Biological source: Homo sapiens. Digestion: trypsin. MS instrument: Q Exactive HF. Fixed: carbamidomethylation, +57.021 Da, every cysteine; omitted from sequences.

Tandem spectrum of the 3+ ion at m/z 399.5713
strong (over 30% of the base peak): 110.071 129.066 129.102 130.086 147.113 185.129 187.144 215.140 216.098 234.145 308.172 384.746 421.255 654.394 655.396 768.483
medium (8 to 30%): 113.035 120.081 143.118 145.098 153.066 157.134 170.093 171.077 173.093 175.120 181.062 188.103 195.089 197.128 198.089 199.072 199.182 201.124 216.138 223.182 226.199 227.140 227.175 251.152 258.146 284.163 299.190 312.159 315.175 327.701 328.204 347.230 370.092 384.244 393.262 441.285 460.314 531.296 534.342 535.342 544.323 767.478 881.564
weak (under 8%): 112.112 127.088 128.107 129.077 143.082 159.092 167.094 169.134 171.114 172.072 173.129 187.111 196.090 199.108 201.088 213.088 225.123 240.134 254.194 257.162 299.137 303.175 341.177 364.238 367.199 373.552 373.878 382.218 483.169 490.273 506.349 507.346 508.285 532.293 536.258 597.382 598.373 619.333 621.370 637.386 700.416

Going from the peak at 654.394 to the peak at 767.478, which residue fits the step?
It works out to 113.084, which fits leucine or isoleucine (L/I) (residue mass 113.084).

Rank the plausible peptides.
1. TNTLLGHLISK (prob. 0.99)

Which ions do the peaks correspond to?
- LGH internal, 308.172
- immonium H, 110.071
- y1-H2O, 129.102
- y1, 147.113
- y2, 234.145
- b2, 216.098
- y1-NH3, 130.086
- y6, 654.394
- LLGH internal, 421.255
- y7, 767.478
- a2, 188.103
- y3, 347.230
- b2-NH3, 199.072
- y4, 460.314
- y7^2, 384.244
- b2-H2O, 198.089
- y2-H2O, 216.138
- y6^2, 327.701
- y5^2, 299.190
- b3-H2O, 299.137

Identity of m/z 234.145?
The annotation at m/z 234.145 is y2, which stands for the last 2 residues (SK), charge 1+.

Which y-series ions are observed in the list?
y1, y2, y3, y4, y5, y6 and y7.